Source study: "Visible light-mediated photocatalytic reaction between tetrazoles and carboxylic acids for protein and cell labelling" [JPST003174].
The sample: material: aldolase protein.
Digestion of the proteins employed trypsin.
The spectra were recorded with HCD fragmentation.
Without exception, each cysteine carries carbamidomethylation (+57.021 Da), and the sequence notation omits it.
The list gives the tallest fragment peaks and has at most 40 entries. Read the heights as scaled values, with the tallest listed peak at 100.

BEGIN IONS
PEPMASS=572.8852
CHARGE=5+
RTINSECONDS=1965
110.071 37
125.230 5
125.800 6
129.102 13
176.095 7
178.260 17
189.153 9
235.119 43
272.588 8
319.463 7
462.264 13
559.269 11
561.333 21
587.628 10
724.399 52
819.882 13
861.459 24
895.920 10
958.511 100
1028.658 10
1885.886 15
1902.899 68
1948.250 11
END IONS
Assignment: HKTDLNHENLKGGDDLDPHYVLSSR
Estimated confidence: 60%
Other candidates: none in contention
Neutral mass: 2859.390 Da
Fragment matches: 958.51 = y(8)+, 1902.90 = b(17)+, 724.40 = y(6)+, 235.12 = internal-PH, 110.07 = immonium H, 861.46 = y(7)+, 561.33 = y(5)+, 462.26 = y(4)+